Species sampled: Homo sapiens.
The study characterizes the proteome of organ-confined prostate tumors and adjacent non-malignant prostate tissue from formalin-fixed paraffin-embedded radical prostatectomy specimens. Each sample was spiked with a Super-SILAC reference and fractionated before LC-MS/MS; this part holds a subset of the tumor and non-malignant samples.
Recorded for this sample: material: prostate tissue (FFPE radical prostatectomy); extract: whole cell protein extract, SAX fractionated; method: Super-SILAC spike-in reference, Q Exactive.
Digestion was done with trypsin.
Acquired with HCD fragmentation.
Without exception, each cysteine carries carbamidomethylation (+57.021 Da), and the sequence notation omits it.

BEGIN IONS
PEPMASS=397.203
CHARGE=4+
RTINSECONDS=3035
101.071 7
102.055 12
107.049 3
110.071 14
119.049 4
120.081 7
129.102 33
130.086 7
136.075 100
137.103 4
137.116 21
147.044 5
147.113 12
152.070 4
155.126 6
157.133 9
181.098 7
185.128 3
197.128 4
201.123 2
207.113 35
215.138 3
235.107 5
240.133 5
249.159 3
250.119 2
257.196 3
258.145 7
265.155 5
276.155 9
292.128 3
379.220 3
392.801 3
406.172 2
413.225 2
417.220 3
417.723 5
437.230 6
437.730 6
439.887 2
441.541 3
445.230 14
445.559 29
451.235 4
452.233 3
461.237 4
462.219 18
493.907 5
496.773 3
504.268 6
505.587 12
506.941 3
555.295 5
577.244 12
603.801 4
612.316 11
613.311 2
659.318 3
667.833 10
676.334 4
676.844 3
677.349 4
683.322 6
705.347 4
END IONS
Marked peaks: y1+ 147.11, y2+ 276.16, y4+ 462.22, y5+ 577.24, y6+ 705.35, y7++ 417.22, y9++ 555.30, y10++ 612.32, y11+++ 451.24, y12+++ 505.59, b2+ 235.11, y1-H2O+ 129.10, y1-NH3+ 130.09, y2-H2O+ 258.15, y10-NH3++ 603.80, y11-NH3++ 667.83, a2+ 207.11, internal KK 257.20, internal YQ 292.13, internal YQN 406.17, Q immonium 101.07, E immonium 102.06, Y immonium 136.08
Possible sequences: {"AYQNYIKKN(deam)GEEK": 0.99}
Modifications: deamidation on N9; Matched intensity: 58%; Backbone bonds with an ion: 10 of 12; Source protein: Neprilysin (MME, P08473); Protein positions: 661-673; Order not fixed by the main ion series: Y5-I6, G10-E11